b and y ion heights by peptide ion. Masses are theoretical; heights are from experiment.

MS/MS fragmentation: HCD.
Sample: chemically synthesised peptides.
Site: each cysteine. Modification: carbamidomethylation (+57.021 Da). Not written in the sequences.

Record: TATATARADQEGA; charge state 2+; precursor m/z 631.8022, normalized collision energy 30
147.08; 55% [y2]
173.09; 98% [b2]
274.14; 8% [b3]
276.12; 16% [y3]
345.18; 25% [b4]
404.18; 8% [y4]
446.22; 3% [b5]
459.72; 2% [y9++]
494.25; 9% [b10++]
545.76; 5% [y11++]
558.77; 14% [b11++]
587.28; 18% [b12++]
590.24; 3% [y6]
673.36; 21% [b7]
744.40; 20% [b8]
746.34; 29% [y7]
817.38; 59% [y8]
859.43; 45% [b9]
918.43; 100% [y9]
987.49; 55% [b10]
1090.51; 89% [y11]
1116.53; 31% [b11]

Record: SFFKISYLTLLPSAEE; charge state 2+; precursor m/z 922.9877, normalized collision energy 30
148.06; 3% [y1]
235.11; 3% [b2]
277.10; 5% [y2]
348.14; 6% [y3]
382.18; 2% [b3]
435.17; 3% [y4]
510.27; 3% [b4]
532.22; 100% [y5]
544.29; 2% [b9++]
623.36; 8% [b5]
645.31; 16% [y6]
710.39; 3% [b6]
873.45; 3% [b7]
986.53; 5% [b8]
1087.58; 5% [b9]
1200.67; 9% [b10]
1313.75; 9% [b11]

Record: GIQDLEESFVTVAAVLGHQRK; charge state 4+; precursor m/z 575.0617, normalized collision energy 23
171.11; 9% [b2]
299.17; 5% [b3]
393.90; 5% [y11+++]
414.20; 5% [b4]
419.26; 2% [y7++]
426.93; 7% [y12+++]
454.77; 9% [y8++]
475.95; 4% [y13+++]
490.29; 25% [y9++]
504.96; 3% [y14+++]
527.28; 4% [b5]
539.83; 24% [y10++]
590.35; 100% [y11++]
590.99; 2% [y16+++]
625.35; 3% [y5]
628.68; 3% [y17+++]
639.89; 61% [y12++]
656.33; 5% [b6]
709.71; 14% [y19+++]
713.42; 16% [y13++]
756.94; 17% [y14++]
785.37; 5% [b7]
821.46; 12% [y15++]
872.40; 9% [b8]
885.98; 8% [y16++]
1019.47; 6% [b9]

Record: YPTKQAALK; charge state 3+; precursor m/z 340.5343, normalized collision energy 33
147.11; 100% [y1]
260.20; 45% [y2]
261.12; 6% [b2]
329.72; 9% [y6++]
331.23; 29% [y3]
380.24; 18% [y7++]
402.27; 45% [y4]
428.77; 25% [y8++]
437.25; 9% [b8++]
530.33; 43% [y5]
658.42; 44% [y6]
759.47; 59% [y7]

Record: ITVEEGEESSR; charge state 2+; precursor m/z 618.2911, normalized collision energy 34
175.12; 6% [y1]
215.14; 30% [b2]
262.15; 5% [y2]
349.18; 17% [y3]
443.25; 2% [b4]
478.23; 21% [y4]
607.27; 8% [y5]
664.29; 70% [y6]
793.33; 71% [y7]
922.37; 100% [y8]
1021.44; 86% [y9]
1122.49; 36% [y10]

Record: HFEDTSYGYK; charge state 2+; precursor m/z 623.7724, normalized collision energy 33
147.11; 68% [y1]
285.13; 100% [b2]
310.18; 34% [y2]
367.20; 55% [y3]
414.18; 9% [b3]
440.68; 2% [b7++]
529.20; 22% [b4]
530.26; 21% [y4]
617.29; 15% [y5]
630.25; 9% [b5]
717.28; 20% [b6]
718.34; 28% [y6]
833.37; 23% [y7]
880.35; 10% [b7]
937.37; 43% [b8]
962.41; 71% [y8]
1100.43; 13% [b9]
1109.48; 89% [y9]

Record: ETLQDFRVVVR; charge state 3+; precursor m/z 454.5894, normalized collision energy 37
175.12; 24% [y1]
231.10; 2% [b2]
274.19; 5% [y2]
314.72; 4% [y5++]
373.26; 10% [y3]
388.25; 100% [y6++]
445.76; 21% [y7++]
472.32; 16% [y4]
509.79; 41% [y8++]
566.34; 28% [y9++]
616.86; 7% [y10++]

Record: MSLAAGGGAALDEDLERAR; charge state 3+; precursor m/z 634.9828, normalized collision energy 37
175.12; 77% [y1]
219.08; 39% [b2]
246.16; 13% [y2]
322.70; 17% [y5++]
332.16; 14% [b3]
380.21; 12% [y6++]
402.26; 20% [y3]
403.20; 11% [b4]
444.73; 45% [y7++]
594.30; 10% [y10++]
644.38; 23% [y5]
658.33; 11% [y12++]
686.84; 20% [y13++]
715.36; 96% [y14++]
750.87; 100% [y15++]
786.39; 81% [y16++]
842.93; 13% [y17++]
886.45; 22% [y18++]
888.45; 14% [y7]

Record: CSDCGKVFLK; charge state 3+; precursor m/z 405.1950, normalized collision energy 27
147.11; 64% [y1]
204.14; 2% [y3++]
248.07; 11% [b2]
253.67; 2% [y4++]
260.20; 22% [y2]
317.72; 3% [y5++]
346.23; 17% [y6++]
354.63; 2% [b6++]
363.10; 16% [b3]
404.16; 5% [b7++]
407.27; 31% [y3]
426.24; 76% [y7++]
477.69; 6% [b8++]
483.76; 74% [y8++]
506.33; 29% [y4]
523.13; 3% [b4]
527.27; 100% [y9++]
534.24; 2% [b9++]
580.15; 3% [b5]
634.43; 3% [y5]
691.45; 20% [y6]
708.24; 4% [b6]
807.31; 8% [b7]
851.48; 7% [y7]
954.38; 7% [b8]
966.51; 1% [y8]

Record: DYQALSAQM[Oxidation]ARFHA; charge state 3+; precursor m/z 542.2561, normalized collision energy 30
227.11; 13% [y2]
279.10; 5% [b2]
374.18; 5% [y3]
374.68; 2% [y6++]
407.16; 7% [b3]
438.71; 11% [y7++]
474.23; 24% [y8++]
478.19; 9% [b4]
517.75; 86% [y9++]
530.28; 9% [y4]
574.29; 100% [y10++]
591.28; 3% [b5]
601.32; 11% [y5]
748.36; 9% [y6]
749.35; 10% [b7]
768.36; 1% [b13++]
876.41; 6% [y7]
877.41; 2% [b8]
947.45; 5% [y8]
1034.48; 10% [y9]
1147.57; 3% [y10]

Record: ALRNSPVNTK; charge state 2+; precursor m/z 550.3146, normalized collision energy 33
147.11; 42% [y1]
185.13; 8% [b2]
248.16; 54% [y2]
320.18; 29% [b6++]
341.23; 8% [b3]
362.20; 33% [y3]
369.72; 8% [b7++]
426.74; 8% [b8++]
455.27; 8% [b4]
477.26; 4% [b9++]
542.30; 58% [b5]
558.32; 12% [y5]
645.36; 4% [y6]
738.43; 100% [b7]
759.40; 12% [y7]
852.47; 92% [b8]
915.50; 4% [y8]
953.52; 21% [b9]